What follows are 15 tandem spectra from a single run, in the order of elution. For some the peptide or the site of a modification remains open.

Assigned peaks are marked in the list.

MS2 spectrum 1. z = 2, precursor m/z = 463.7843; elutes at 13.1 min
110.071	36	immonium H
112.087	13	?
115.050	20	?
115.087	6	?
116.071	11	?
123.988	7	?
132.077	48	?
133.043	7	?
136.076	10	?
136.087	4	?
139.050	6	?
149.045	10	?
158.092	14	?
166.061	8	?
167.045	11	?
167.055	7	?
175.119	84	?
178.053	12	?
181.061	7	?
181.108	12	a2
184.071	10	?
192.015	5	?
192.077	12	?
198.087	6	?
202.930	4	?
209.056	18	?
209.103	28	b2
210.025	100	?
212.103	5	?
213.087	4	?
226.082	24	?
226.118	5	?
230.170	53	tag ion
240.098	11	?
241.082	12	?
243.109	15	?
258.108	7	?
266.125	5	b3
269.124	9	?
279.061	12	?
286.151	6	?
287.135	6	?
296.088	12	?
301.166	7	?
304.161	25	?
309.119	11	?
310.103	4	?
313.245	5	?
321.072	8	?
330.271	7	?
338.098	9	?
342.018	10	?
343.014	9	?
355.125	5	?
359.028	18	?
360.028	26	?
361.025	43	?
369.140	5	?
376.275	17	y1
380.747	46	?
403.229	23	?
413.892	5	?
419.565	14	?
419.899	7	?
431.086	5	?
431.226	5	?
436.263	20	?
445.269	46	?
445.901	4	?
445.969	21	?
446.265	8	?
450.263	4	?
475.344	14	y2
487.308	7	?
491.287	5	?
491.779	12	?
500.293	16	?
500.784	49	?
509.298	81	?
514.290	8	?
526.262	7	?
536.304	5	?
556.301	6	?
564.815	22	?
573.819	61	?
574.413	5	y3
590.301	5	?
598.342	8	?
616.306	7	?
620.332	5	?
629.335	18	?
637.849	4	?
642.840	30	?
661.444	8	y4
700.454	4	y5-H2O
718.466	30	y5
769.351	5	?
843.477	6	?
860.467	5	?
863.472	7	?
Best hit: AHGSVVK[TMT6plex] (prob. 70%)
Measured neutral mass: 925.554 Da

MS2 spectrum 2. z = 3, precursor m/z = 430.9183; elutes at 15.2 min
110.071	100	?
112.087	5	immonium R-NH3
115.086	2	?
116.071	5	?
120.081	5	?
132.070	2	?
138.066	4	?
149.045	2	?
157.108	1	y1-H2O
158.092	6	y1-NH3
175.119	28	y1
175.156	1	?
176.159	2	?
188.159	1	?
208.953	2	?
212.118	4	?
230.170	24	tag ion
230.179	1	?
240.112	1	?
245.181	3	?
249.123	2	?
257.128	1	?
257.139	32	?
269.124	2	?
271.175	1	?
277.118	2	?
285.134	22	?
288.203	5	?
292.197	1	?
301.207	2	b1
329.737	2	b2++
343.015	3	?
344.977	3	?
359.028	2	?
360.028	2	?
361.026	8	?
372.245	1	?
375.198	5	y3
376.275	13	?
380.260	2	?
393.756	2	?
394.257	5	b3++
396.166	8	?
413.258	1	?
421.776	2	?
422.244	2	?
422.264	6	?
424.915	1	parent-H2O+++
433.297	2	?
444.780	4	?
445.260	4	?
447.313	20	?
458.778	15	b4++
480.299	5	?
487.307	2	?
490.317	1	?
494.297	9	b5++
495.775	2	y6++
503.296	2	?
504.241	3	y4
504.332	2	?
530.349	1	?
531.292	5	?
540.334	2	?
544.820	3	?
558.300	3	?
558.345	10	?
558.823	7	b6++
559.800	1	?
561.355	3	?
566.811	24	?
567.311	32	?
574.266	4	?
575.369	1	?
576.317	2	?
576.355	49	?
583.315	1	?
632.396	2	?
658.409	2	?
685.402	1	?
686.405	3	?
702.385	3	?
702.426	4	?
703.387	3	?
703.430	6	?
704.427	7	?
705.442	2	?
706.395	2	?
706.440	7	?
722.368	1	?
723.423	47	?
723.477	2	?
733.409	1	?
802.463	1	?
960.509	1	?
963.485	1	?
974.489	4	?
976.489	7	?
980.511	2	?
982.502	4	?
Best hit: [TMT6plex]-AK[TMT6plex]EEAER (prob. 75%)
Measured neutral mass: 1289.733 Da

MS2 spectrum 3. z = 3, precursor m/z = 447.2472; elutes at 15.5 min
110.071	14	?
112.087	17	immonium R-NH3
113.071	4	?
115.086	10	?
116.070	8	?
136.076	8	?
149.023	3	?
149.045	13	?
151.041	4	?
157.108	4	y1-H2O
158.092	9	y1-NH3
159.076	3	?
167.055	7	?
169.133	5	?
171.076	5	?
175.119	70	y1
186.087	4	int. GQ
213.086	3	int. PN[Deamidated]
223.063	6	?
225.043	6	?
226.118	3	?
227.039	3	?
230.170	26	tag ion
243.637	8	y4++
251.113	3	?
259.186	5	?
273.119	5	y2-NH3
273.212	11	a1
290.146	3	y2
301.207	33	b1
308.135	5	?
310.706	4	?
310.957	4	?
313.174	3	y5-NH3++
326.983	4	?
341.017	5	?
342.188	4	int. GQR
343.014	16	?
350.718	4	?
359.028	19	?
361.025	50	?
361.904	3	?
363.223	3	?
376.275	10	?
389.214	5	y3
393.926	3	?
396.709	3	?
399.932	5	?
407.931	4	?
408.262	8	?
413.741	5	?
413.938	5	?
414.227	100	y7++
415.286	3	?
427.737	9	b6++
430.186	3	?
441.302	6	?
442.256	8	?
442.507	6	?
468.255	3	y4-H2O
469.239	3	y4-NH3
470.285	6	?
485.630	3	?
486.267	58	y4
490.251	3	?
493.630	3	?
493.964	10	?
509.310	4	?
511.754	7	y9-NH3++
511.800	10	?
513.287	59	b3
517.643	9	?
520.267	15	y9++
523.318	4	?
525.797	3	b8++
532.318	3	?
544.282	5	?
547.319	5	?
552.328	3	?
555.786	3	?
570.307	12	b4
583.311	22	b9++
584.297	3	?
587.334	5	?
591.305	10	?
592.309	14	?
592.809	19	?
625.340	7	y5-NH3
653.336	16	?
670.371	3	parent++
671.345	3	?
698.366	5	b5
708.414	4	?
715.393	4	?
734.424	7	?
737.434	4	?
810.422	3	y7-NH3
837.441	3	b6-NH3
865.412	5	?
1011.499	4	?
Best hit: [TMT6plex]-APN[Deamidated]GQRPVDR (prob. 99%)
Measured neutral mass: 1338.720 Da

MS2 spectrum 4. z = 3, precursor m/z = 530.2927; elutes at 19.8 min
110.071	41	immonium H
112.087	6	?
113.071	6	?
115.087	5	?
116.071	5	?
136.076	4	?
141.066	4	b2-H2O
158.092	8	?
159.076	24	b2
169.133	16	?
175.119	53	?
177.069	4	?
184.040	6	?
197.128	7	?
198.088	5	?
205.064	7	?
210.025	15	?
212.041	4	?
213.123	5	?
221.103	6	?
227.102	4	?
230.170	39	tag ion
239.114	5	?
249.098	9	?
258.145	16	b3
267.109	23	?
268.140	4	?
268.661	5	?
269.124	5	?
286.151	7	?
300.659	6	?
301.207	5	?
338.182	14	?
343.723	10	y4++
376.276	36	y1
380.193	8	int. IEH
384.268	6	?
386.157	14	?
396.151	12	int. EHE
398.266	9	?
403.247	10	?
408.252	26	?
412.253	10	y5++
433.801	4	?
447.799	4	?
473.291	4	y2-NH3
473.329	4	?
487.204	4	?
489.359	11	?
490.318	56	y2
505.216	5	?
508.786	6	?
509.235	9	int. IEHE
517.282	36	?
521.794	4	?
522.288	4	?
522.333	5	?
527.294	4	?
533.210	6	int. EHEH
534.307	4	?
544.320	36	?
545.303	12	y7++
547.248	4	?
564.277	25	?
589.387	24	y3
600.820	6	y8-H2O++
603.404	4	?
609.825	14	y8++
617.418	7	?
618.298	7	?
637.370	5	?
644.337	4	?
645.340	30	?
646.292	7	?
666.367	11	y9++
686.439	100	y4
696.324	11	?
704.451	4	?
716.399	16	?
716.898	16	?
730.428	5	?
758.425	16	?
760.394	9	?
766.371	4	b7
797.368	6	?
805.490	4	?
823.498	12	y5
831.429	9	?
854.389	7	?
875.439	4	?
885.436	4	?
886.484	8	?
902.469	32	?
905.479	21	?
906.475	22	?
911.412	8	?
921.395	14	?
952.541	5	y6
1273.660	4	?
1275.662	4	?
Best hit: TGVIEHEHPVNK[TMT6plex] (prob. 99%)
Measured neutral mass: 1587.856 Da

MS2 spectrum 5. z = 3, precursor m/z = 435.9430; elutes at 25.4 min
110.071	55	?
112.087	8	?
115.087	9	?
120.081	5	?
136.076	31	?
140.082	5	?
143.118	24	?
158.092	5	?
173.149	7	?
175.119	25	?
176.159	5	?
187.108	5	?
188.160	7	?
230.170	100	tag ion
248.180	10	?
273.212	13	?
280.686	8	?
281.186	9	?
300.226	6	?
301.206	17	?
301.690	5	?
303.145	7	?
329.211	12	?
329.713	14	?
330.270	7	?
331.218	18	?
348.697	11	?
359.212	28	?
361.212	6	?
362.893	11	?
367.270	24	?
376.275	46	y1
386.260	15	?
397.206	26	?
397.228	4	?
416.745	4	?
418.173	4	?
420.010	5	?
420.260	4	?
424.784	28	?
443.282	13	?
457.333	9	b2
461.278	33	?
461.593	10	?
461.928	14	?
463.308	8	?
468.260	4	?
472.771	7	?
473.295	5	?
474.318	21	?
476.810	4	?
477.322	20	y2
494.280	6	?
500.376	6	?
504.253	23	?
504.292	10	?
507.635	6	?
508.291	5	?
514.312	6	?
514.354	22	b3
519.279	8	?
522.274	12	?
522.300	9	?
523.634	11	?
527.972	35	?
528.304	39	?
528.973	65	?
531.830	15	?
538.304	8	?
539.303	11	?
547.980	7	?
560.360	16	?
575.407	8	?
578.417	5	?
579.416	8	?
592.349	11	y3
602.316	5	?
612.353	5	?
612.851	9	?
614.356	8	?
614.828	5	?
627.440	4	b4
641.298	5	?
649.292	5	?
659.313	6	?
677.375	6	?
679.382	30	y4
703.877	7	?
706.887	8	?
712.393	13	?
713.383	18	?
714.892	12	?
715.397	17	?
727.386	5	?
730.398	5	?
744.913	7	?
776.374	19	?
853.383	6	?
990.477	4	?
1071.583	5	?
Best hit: VK[TMT6plex]GISDTK[TMT6plex] (prob. 90%)
Measured neutral mass: 1304.807 Da

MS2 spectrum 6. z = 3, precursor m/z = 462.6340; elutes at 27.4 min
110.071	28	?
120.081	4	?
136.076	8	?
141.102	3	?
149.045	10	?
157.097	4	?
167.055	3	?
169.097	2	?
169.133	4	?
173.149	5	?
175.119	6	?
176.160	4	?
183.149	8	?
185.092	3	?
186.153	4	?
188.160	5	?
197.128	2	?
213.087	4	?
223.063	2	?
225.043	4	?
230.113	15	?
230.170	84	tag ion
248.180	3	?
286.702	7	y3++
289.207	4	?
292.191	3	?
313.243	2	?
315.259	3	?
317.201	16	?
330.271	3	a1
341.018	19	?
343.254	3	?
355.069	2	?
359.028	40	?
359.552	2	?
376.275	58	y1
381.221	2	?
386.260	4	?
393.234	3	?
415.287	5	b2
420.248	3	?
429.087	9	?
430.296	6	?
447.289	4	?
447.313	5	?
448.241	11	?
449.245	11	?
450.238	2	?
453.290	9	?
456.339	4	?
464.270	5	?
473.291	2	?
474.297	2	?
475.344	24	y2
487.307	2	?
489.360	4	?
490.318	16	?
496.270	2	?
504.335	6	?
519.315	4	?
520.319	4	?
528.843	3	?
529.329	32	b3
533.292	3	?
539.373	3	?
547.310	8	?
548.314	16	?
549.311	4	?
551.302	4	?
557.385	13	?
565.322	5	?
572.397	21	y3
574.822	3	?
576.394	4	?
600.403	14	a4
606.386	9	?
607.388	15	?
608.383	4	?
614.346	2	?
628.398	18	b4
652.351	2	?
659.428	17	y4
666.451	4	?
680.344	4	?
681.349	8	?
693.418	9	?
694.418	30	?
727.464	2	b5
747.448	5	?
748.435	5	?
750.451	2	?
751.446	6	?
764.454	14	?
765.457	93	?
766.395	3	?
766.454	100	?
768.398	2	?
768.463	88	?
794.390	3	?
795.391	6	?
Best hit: K[TMT6plex]GNVVSPVK[TMT6plex] (prob. 90%)
Measured neutral mass: 1384.880 Da

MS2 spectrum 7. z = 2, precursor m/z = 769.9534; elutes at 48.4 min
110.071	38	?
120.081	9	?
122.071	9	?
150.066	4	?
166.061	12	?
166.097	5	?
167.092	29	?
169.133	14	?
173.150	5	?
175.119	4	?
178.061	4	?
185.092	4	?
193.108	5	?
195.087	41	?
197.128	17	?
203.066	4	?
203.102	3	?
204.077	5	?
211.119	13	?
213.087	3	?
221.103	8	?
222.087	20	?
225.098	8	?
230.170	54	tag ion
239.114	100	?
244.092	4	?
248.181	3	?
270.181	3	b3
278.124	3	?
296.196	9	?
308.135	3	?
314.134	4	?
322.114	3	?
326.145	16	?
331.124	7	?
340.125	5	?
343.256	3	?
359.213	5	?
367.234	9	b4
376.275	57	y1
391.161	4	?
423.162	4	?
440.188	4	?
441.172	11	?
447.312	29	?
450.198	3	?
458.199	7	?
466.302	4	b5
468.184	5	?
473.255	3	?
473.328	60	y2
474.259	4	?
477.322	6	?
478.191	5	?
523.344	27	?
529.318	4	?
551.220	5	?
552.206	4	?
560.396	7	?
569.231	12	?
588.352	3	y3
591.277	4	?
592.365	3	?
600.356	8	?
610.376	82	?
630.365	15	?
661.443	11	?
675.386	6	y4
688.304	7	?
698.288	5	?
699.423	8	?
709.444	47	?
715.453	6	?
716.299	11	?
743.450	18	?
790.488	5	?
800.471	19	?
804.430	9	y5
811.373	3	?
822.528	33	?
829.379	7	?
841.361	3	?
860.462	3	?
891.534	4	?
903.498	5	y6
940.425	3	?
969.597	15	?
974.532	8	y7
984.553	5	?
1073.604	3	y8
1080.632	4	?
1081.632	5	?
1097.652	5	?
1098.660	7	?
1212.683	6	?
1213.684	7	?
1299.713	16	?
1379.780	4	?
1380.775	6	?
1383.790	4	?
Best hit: VGIPVVAVESDPK[TMT6plex] (prob. 90%)
Measured neutral mass: 1537.892 Da

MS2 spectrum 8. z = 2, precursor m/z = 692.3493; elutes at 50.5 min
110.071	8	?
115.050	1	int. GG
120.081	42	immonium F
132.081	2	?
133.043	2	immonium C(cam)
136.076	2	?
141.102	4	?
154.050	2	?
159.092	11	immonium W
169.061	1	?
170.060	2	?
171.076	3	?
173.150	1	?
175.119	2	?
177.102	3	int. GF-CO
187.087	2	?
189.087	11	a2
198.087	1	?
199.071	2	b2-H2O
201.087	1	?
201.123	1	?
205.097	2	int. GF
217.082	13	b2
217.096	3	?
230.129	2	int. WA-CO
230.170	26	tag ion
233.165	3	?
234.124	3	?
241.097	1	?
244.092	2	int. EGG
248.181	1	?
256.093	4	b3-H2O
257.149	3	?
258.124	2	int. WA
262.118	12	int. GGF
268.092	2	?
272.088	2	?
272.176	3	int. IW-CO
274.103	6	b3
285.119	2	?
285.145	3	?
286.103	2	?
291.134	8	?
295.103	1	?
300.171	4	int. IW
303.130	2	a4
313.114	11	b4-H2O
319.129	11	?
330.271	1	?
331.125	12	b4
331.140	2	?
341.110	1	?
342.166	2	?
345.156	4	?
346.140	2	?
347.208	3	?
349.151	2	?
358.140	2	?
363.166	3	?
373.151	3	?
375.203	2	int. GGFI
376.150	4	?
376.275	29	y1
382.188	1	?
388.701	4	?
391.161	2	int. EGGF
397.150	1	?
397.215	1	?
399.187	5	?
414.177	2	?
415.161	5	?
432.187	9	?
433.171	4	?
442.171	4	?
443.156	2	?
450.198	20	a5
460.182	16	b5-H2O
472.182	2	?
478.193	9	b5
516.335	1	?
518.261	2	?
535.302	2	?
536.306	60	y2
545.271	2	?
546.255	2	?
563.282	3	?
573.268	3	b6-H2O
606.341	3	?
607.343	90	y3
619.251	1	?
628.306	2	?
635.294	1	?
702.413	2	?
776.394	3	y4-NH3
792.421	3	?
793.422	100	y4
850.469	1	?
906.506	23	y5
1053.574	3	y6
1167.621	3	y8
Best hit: SEGGFIWAC[Carbamidomethyl]K[TMT6plex] (prob. 99%)
Measured neutral mass: 1382.684 Da

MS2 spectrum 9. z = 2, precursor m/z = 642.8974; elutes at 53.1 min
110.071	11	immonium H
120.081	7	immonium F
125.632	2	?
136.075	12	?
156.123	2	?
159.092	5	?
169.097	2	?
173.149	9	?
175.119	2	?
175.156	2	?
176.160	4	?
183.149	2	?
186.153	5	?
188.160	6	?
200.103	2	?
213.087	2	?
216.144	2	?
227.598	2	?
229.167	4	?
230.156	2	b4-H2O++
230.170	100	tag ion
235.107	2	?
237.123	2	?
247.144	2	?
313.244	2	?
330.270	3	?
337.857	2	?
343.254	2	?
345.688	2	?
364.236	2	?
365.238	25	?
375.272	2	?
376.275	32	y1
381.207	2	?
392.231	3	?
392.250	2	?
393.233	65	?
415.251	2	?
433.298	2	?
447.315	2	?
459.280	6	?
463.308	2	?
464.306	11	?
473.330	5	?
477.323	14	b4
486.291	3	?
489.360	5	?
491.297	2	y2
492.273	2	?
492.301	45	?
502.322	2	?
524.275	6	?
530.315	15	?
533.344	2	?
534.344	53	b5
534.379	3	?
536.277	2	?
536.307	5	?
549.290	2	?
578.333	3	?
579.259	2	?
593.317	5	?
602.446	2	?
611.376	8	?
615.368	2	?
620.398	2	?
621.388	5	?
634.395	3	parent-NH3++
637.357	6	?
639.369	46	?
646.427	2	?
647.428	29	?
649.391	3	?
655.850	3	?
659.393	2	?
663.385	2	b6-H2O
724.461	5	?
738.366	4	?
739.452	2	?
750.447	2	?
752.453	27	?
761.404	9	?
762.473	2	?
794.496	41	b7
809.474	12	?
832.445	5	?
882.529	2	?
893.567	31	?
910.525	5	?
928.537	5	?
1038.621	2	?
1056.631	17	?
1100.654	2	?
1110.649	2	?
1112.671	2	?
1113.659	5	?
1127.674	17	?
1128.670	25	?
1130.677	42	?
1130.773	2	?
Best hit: IIIHGFIDK[TMT6plex] (prob. 85%)
Measured neutral mass: 1283.780 Da

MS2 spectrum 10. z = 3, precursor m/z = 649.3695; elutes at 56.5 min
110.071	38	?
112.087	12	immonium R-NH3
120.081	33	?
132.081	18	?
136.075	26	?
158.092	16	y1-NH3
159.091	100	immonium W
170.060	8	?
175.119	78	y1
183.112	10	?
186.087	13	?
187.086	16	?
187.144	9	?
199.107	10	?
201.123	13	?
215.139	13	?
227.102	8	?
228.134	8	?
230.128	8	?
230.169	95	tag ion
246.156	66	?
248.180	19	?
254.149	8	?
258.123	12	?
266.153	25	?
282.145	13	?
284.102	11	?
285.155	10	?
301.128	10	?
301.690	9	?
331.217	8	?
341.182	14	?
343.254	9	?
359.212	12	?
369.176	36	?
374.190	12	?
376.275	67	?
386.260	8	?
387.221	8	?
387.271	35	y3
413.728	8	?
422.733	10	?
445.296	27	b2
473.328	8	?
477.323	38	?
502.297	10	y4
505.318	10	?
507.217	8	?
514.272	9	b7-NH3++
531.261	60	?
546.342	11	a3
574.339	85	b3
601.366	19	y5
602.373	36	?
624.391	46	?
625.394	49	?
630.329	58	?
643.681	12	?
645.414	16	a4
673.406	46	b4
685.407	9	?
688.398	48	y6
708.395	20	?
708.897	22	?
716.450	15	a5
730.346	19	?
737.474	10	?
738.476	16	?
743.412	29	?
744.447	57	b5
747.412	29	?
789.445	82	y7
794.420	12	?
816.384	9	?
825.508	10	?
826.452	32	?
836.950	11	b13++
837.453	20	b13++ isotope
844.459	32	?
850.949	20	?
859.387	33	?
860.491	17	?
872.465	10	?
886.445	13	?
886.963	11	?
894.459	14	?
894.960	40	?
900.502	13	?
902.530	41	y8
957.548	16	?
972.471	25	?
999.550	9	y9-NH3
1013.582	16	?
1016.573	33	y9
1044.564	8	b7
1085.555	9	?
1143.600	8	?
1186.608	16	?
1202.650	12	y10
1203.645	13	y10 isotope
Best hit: SK[TMT6plex]EVAWNLTSVDLVR (prob. 99%)
Measured neutral mass: 1945.087 Da

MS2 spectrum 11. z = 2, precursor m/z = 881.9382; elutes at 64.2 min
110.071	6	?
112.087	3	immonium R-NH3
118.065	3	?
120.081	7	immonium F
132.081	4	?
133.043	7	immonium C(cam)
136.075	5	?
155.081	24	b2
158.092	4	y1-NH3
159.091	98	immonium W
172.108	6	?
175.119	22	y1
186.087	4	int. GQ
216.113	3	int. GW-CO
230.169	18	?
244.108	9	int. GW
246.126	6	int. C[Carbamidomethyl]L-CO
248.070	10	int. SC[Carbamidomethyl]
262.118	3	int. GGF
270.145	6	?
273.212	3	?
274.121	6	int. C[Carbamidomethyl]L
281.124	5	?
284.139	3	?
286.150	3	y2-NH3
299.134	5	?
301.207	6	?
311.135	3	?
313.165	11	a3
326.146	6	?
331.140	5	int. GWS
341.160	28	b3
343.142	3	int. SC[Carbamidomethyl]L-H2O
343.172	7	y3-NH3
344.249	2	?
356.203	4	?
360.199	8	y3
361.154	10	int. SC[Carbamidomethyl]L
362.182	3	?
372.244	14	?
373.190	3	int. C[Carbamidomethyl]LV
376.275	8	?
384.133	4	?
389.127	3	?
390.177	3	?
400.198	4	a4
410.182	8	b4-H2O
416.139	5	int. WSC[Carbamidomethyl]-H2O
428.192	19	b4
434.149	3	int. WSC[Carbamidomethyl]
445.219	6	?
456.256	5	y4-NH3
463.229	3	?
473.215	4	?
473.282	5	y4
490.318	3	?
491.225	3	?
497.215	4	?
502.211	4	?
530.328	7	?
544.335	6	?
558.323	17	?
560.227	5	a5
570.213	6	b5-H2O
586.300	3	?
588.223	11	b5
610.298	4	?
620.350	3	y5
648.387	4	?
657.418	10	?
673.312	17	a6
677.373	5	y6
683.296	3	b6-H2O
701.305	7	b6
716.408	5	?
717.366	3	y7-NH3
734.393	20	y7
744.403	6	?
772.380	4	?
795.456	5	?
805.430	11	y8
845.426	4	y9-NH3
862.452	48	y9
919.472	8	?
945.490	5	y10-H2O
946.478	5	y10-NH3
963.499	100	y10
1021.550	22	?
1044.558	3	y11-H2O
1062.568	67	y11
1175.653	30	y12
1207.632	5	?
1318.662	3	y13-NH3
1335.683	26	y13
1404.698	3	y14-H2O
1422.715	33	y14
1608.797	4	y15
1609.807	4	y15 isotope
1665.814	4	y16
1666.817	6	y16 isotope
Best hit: PGWSC[Carbamidomethyl]LVTGAGGFLGQR (prob. 99%)
Measured neutral mass: 1761.862 Da

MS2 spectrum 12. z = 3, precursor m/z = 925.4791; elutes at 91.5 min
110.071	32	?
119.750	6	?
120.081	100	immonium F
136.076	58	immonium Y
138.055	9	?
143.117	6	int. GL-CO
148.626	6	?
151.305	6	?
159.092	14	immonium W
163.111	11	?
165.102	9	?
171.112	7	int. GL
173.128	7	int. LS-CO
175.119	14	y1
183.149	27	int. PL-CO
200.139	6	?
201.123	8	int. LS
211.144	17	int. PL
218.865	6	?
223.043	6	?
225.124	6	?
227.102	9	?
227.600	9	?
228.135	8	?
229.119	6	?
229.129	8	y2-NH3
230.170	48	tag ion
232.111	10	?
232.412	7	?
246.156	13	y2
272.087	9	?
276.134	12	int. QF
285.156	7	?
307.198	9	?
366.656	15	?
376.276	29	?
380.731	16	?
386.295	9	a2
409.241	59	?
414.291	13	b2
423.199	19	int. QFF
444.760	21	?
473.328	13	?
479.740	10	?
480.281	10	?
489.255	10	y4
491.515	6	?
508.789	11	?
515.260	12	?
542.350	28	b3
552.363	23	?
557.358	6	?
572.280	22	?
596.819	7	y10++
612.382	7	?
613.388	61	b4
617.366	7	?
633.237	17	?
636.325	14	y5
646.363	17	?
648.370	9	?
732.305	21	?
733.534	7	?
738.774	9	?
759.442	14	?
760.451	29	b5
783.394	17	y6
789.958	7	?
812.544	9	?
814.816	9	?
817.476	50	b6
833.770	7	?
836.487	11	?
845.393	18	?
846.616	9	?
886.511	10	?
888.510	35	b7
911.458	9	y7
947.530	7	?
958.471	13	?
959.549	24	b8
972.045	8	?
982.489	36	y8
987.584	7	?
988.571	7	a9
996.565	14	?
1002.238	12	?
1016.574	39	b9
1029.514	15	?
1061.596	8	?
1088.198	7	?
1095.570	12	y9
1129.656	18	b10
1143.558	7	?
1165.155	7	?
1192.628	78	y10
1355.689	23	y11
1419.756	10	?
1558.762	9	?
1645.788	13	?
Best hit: [TMT6plex]-AIQAFGAAGLSSDYPLAQFFGWAR selected as M+1 (prob. 99%)
Measured neutral mass: 2773.415 Da (M+1 peak)

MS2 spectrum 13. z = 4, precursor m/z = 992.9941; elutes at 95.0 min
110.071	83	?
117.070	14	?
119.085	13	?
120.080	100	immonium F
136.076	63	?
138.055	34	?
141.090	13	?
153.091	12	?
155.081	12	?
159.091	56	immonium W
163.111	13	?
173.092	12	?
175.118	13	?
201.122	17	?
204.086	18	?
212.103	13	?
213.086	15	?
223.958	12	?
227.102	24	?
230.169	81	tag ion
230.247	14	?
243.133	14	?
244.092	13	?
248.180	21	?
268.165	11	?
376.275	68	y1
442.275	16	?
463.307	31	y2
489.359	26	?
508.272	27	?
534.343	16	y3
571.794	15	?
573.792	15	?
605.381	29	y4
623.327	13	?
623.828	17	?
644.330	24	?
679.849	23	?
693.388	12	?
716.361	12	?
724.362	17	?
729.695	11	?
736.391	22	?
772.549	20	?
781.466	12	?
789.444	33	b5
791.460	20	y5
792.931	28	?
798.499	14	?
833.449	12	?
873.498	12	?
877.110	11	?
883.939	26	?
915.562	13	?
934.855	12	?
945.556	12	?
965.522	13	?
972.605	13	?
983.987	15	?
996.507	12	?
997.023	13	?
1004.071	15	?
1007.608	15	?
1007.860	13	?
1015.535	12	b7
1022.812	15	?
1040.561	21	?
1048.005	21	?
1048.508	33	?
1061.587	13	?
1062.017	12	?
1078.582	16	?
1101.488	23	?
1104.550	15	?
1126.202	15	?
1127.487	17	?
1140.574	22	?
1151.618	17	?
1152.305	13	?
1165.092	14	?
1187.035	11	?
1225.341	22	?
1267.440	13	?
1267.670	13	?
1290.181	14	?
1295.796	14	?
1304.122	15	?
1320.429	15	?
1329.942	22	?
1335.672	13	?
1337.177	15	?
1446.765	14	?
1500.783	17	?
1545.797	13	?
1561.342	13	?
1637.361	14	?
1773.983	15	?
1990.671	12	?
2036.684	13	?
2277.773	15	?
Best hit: [TMT6plex]-FALNNPEMVEGLVLMNVNPC[Carbamidomethyl]AEGWM[Oxidation]DWAASK[TMT6plex] selected as M+1 (prob. 40%) or [TMT6plex]-FALNNPEMVEGLVLM[Oxidation]NVNPC[Carbamidomethyl]AEGWMDWAASK[TMT6plex] selected as M+1 (prob. 15%)
Too few site-determining ions to place the modification firmly.
Measured neutral mass: 3967.947 Da (M+1 peak)

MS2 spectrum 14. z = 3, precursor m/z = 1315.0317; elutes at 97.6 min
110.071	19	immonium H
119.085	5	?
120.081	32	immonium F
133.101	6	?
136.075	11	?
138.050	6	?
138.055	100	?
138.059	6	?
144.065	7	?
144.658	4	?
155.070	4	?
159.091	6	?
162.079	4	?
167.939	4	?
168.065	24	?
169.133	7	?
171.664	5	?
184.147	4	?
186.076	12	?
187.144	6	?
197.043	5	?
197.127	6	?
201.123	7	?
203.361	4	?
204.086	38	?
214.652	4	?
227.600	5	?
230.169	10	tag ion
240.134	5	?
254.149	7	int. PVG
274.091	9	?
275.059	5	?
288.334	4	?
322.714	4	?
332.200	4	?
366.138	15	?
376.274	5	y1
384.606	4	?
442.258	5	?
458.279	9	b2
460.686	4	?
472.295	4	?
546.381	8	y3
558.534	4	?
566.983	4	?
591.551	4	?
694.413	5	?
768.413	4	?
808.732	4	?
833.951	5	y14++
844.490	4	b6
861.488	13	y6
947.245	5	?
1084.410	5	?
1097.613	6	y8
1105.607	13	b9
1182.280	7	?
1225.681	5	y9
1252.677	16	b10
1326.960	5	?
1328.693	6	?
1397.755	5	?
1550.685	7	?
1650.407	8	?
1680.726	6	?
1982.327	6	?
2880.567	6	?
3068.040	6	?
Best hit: [TMT6plex]-LDALTTGFGFPVGAATLADEVGVDVAQHVAEDLGK[TMT6plex] selected as M+1 (prob. 85%)
Measured neutral mass: 3942.073 Da (M+1 peak)

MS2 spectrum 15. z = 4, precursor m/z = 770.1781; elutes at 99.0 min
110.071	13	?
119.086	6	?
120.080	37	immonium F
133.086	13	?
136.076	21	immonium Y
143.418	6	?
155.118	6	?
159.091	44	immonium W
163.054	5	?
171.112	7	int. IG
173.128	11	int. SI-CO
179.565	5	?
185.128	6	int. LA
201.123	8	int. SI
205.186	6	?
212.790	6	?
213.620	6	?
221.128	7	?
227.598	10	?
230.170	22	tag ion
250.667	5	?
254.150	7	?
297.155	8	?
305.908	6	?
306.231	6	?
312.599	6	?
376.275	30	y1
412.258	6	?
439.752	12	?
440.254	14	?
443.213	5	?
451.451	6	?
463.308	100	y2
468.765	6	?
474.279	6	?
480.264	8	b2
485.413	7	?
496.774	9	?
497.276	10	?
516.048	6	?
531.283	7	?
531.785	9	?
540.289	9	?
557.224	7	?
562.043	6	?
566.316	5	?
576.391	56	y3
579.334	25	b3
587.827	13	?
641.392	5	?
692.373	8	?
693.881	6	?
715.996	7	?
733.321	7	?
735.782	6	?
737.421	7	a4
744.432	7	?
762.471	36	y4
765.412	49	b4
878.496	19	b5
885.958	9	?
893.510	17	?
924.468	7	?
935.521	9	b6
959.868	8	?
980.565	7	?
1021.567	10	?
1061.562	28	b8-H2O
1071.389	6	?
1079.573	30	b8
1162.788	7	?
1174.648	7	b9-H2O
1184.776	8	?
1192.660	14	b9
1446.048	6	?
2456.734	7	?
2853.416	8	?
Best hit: [TMT6plex]-YSVWIGGSILASLSTFQQM[Oxidation]WISK[TMT6plex] selected as M+1 (prob. 90%)
Measured neutral mass: 3076.683 Da (M+1 peak)

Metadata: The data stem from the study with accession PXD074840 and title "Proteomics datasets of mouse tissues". This sample is of Mus musculus origin. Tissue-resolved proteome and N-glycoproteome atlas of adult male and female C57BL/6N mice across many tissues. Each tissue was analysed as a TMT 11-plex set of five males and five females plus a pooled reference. The enzyme used for digestion was trypsin. MS2 spectra: HCD, acquired on Orbitrap Exploris 240.